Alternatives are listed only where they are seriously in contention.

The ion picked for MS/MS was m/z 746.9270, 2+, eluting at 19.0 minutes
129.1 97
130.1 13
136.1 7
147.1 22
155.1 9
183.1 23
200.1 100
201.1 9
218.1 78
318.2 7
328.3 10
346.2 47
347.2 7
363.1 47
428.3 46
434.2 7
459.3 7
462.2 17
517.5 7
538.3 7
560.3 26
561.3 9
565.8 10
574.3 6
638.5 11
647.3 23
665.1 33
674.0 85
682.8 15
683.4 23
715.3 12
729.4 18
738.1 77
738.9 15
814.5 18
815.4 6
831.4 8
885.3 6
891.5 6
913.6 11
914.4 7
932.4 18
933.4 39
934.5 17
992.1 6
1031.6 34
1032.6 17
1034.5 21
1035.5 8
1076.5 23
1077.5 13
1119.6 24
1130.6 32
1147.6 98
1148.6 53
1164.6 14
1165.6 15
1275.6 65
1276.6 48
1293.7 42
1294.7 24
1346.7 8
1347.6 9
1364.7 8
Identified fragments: 147.1 (y1), 218.1 (y2), 346.2 (y3), 459.3 (y4), 560.3 (y5), 831.4 (y7), 932.4 (y8), 1031.6 (y9), 1130.6 (y10), 565.8 (y10(2+)), 1293.7 (y11), 647.3 (y11(2+)), 200.1 (b2), 363.1 (b3), 462.2 (b4), 933.4 (b8), 1034.5 (b9), 1147.6 (b10), 574.3 (b10(2+)), 1275.6 (b11), 1346.7 (b12), 674.0 (b12(2+)), 129.1 (y1-H2O), 814.5 (y7-NH3), 183.1 (b2-NH3), 434.2 (a4), 1119.6 (a10), 638.5 (b11(2+) or y11-H2O(2+)), 738.1 (parent-H2O(2+)), 136.1 (immonium Y), 815.4 (y7-NH3 iso1), 934.5 (b8 iso1), 1032.6 (y9 iso1), 1035.5 (b9 iso1), 1148.6 (b10 iso1), 1276.6 (b11 iso1), 1294.7 (y11 iso1)
Top candidate: AQYVVTRDTIKAK
Estimated probability: 0.99
Formula: C66H113N19O20
Monoisotopic mass: 1491.8409 Da
Precursor mass error: -1.0 ppm
Bonds covered: 10 of 12
Observed mass: 1491.839 Da
Stretches of unproven order: A1-Q2, R7-D8

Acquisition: The enzyme used for digestion was trypsin. The fragmentation method was HCD, and the measurements were made on Orbitrap Fusion. Low-resolution MS/MS; allow 0.5 m/z on fragment masses.